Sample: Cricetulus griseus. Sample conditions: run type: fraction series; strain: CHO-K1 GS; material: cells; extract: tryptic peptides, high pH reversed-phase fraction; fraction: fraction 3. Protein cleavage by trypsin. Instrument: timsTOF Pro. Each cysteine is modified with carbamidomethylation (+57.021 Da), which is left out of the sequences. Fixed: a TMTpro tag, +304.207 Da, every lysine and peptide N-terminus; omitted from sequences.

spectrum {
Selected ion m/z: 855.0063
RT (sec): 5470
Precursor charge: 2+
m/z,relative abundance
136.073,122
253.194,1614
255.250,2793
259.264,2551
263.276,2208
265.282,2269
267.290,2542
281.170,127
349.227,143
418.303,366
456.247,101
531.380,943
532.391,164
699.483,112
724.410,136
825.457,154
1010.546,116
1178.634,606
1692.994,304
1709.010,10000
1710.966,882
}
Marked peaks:
418.303  b1
531.380  b2
699.483  b4
724.410  y4
825.457  y5
1010.546  y7
1178.634  y9
1709.010  parent
Best match: LIPAANTGESK, good
PTMs: only the fixed ones
Molecular formula: C63[13C]14H131N15[15N]4O23
Precursor mass error: -2.1 ppm
Intensity explained: 44%
Backbone bonds with an ion: 5 of 10
Protein: 14-3-3 protein epsilon (LOC100753603, A0A8C2LRM9)
Organism: Cricetulus griseus
Measured neutral mass: 1707.998 Da